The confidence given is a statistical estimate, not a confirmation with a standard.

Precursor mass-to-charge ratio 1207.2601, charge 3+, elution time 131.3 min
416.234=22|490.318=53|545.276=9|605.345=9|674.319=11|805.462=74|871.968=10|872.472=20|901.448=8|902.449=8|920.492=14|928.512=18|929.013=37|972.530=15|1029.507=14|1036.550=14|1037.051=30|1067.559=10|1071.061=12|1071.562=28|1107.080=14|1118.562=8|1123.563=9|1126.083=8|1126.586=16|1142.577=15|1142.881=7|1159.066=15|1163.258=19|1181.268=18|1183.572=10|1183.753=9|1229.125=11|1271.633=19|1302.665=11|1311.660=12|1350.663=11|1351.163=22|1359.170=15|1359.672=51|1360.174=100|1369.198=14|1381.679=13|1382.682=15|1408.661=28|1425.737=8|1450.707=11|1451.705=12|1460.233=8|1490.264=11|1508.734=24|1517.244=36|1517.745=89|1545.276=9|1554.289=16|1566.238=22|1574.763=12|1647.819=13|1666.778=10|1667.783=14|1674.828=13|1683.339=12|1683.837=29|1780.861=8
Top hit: (tmt)-ADEELNQIENK(tmt)LSES(ph)AENFDSLDNK(tmt) - 95%
Mods: a TMT 6/10/11-plex tag on the N-terminus, a TMT 6/10/11-plex tag on K11, phosphorylation on S15 and a TMT 6/10/11-plex tag on K25; Elemental formula: C142[13C]12H247N35[15N]3O59P; Calculated monoisotopic mass: 3618.7547 Da; Mass error: +1.0 ppm; Bond coverage: 15 of 24; Taxon: Plasmodium falciparum; Measured neutral mass: 3618.758 Da; Residues the ladder does not order: A1-D2, L5-N6, I8-E9, N10-K11, S13-E14, A16-N18, S21-L22, N24-K25
Peaks accounted for:
416.234 b2
490.318 y2
545.276 b3
605.345 y3
674.319 b4
805.462 y5
871.968 b11(2+)
901.448 b6
902.449 b6 isotope
920.492 y6
928.512 b12(2+)
929.013 b12(2+) isotope
1029.507 b7
1036.550 b14(2+)
1037.051 b14(2+) isotope
1067.559 y7
1071.061 b15-H3PO4(2+)
1071.562 b15-H3PO4(2+) isotope
1126.083 y16-H3PO4(2+)
1126.586 y16-H3PO4(2+) isotope
1271.633 b9
1351.163 y19-H2O(2+)
1359.170 b20-H3PO4(2+)
1360.174 y19(2+)
1381.679 y10
1382.682 y10 isotope
1408.661 y20-NH3(2+)
1450.707 y11-H3PO4
1451.705 y11-H3PO4 isotope
1666.778 y13-H3PO4
1667.783 y13-H3PO4 isotope

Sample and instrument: The sample was obtained from Plasmodium falciparum 3D7. Sample details: strain: 3D7 DiCre PP7-HA:loxP; material: schizonts (saponin-lysed parasite pellet); medium: RPMI 1640 with Albumax II in human erythrocytes; extract: SMOAC phosphopeptide enrichment, basic reversed-phase fractionation; tmt channels: vehicle (DMSO) vs rapamycin-induced PP7 disruption, 5 each; fraction: fraction 4. Digestion: trypsin. The instrument in this experiment was Orbitrap Eclipse; ions were fragmented by CID.